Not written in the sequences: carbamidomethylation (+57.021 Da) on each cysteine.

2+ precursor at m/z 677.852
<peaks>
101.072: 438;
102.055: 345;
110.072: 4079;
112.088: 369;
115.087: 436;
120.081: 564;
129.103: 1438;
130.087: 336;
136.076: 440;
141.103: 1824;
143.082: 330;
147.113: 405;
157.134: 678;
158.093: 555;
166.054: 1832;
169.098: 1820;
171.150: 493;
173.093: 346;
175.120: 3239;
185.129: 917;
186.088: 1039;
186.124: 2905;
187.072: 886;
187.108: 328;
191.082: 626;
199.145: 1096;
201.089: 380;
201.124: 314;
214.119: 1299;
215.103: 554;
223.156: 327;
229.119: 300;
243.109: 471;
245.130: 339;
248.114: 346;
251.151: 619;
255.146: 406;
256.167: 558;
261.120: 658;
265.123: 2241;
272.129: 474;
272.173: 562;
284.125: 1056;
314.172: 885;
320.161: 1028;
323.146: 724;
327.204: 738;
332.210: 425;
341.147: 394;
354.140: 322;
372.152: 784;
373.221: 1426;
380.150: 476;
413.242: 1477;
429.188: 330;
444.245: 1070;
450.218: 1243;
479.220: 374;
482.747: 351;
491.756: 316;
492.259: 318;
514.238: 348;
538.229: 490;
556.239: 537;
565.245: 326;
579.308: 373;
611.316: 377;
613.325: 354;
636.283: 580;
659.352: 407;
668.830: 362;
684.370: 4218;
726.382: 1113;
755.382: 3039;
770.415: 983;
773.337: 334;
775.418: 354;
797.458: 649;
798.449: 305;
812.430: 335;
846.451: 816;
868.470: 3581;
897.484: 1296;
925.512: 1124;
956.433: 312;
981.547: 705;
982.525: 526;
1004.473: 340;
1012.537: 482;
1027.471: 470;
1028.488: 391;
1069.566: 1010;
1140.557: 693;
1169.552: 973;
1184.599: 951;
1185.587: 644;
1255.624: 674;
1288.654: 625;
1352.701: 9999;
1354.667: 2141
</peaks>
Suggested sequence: AALAEEPAGIQER (possible, 55%); alternatively anything else (possible, 45%)
Assignments: 101.07 immonium Q; 102.06 immonium E; 112.09 immonium R-NH3; 115.09 a2; 143.08 b2; 158.09 y1-NH3; 175.12 y1; 256.17 b3; 327.20 b4; 770.42 y7

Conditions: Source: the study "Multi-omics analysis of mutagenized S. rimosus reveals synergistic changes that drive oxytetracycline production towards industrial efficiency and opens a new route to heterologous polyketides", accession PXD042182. The analysed material came from Streptomyces rimosus subsp. rimosus. Recorded for this sample: material: cells. Digest: trypsin. Instrument: Q Exactive HF. The software merged each recognised isotope cluster into one peak at charge 1.